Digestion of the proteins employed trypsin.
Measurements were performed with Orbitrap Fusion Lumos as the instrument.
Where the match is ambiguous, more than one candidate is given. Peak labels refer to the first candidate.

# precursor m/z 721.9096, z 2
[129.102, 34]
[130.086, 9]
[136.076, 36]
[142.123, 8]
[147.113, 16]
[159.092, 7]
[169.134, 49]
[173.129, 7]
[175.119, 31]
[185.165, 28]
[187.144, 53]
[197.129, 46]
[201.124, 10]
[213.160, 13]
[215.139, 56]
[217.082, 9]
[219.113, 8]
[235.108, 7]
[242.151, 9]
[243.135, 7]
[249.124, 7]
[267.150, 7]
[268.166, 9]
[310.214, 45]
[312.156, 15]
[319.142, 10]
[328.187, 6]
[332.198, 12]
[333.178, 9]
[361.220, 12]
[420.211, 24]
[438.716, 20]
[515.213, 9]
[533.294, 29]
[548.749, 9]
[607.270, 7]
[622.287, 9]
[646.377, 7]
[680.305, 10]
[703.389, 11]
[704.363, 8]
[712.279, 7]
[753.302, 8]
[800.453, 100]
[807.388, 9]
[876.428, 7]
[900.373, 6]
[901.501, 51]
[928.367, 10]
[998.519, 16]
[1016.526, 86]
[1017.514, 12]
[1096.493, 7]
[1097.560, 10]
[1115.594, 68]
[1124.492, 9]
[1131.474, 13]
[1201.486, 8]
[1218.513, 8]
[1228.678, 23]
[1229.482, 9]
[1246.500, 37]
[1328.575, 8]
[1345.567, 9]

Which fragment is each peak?
800.453: y8+
1016.526: y10+
901.501: y9+
129.102: y1-H2O+
533.294: y5+
420.211: y4+
147.113: y1+
998.519: y10-H2O+
201.124: b2+
268.166: internal PGI
333.178: y3+
130.086: y1-NH3+
173.129: a2+
646.377: y6+

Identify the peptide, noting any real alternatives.
ISIIDTPGILSGEK
ID confidence: near certain, 99%

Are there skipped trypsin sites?
No missed sites.